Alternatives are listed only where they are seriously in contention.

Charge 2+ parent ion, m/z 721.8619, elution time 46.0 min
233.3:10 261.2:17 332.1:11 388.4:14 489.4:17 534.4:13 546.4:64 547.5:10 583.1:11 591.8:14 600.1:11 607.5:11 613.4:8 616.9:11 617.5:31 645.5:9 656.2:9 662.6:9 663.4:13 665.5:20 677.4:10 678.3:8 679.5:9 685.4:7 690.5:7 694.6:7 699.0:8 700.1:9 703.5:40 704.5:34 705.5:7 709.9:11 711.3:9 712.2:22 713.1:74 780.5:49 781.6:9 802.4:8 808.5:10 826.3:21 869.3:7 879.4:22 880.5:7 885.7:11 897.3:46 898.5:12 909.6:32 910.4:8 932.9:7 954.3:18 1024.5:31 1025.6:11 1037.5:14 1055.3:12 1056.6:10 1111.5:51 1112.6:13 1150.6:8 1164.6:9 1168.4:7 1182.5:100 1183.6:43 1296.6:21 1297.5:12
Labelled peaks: a2 233.3, b2 261.2, b3 332.1, y3 388.4, y4 489.4, b5 534.4, y5 546.4, y5 13C 547.5, y11++ 591.8, y6 617.5, b6-H2O 645.5, b6 663.4, y12++ 665.5, precursor-H2O++ 713.1, y7 780.5, y7 13C 781.6, b7-H2O 808.5, b7 826.3, b8-H2O 879.4, b8-H2O 13C 880.5, b8 897.3, b8 13C 898.5, y8 909.6, y8 13C 910.4, b9 954.3, y9 1024.5, y9 13C 1025.6, b10-H2O 1037.5, b10 1055.3, y10 1111.5, y10 13C 1112.6, b11-H2O 1150.6, y11-H2O 1164.6, b11 1168.4, y11 1182.5, y11 13C 1183.6, b12 1296.6, b12 13C 1297.5
Best hit: IFASDEYAGTLQK 99%
Calculated mass: 1441.7089 Da
Matched intensity: 75%
Cleavages seen: 12 of 12
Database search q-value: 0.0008
Residues whose order the peaks leave open: none

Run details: The sample was prepared from Magallana gigas. The sample: material: gill mitochondria. Digestion of the proteins employed trypsin. The method of fragmentation was CID. Expect fragment mass errors of up to 0.5 m/z.